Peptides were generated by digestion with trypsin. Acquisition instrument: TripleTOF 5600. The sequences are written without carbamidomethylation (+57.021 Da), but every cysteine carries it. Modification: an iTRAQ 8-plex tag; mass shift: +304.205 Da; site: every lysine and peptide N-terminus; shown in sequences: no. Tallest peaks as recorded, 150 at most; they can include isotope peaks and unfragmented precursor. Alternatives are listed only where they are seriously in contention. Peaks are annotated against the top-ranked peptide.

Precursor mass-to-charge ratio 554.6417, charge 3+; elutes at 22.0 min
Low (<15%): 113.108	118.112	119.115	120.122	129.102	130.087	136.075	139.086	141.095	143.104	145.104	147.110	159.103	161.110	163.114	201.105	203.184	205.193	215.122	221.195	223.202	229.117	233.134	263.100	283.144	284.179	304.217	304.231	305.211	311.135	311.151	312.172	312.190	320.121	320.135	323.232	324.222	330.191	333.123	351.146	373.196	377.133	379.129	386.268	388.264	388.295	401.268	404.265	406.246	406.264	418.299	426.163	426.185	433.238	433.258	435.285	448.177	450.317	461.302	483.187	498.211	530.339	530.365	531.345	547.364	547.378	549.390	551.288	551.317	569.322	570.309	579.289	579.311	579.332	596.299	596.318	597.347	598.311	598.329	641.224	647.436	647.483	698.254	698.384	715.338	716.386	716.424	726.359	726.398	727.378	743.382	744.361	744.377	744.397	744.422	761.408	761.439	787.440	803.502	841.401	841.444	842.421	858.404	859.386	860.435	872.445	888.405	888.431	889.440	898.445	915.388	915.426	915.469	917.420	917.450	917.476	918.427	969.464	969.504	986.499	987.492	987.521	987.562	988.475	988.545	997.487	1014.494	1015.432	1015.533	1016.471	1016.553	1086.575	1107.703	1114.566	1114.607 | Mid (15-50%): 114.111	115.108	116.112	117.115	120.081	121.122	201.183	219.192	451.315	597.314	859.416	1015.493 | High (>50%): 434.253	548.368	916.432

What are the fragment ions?
451.315  y1
548.368  y2
647.436  y3
324.222  y3^2+
434.253  b1
597.314  b2
744.377  b3
859.416  b4
916.432  b5
1015.493  b6
1114.566  b7
530.365  y2-H2O
579.311  b2-H2O
841.401  b4-H2O
997.487  b6-H2O
569.322  a2
716.386  a3
888.431  a5
987.492  a6
1086.575  a7
263.100  internal FD
283.144  internal YF-CO
311.135  internal YF
320.121  internal FDG
426.163  internal YFD
483.187  internal YFDG
136.075  imm. Y
305.211  cleaved tag
113.108  reporter
114.111  reporter
115.108  reporter
116.112  reporter
117.115  reporter
118.112  reporter
119.115  reporter
120.122  reporter
121.122  reporter
598.311  b2 iso1
917.420  b5 iso1
917.450  b5 iso1
918.427  b5 iso2

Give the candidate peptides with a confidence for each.
- EYFDGVVPK - 0.99